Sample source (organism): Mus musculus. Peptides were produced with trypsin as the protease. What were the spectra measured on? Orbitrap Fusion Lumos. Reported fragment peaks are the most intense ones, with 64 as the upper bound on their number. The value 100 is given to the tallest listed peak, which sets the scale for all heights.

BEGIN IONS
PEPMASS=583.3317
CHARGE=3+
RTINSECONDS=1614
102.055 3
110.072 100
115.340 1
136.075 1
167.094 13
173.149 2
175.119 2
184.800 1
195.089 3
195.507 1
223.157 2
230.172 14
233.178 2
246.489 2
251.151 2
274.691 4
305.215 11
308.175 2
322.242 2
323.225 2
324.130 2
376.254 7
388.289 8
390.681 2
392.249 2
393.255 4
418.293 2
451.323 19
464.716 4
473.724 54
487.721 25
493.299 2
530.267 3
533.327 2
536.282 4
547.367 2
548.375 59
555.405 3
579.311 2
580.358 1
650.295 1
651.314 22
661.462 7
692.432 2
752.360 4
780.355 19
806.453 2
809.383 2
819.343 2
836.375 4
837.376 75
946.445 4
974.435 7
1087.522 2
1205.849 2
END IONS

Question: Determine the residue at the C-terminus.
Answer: K, lysine.

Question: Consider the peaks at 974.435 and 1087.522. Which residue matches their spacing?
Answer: Delta = 113.087; match: leucine or isoleucine (L/I) (residue mass 113.084).

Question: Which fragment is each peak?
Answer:
y1: 451.323
y2: 548.375
y2^2+: 274.691
y3: 661.462
b1: 376.254
b2: 536.282
b3: 651.314
b4: 780.355
b5: 837.376
b6: 974.435
b6^2+: 487.721
b7: 1087.522
a4: 752.360
a5: 809.383
a6: 946.445
internal GH-28: 167.094
internal GH: 195.089
internal HI-28: 223.157
internal HI: 251.151
internal GHI: 308.175
internal EGH: 324.130
imm. E: 102.055
imm. H: 110.072
cleaved tag: 305.215

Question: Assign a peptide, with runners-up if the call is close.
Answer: (+304.21)-AC(+57.02)DEGHIIPK(+304.21)
ID confidence: very high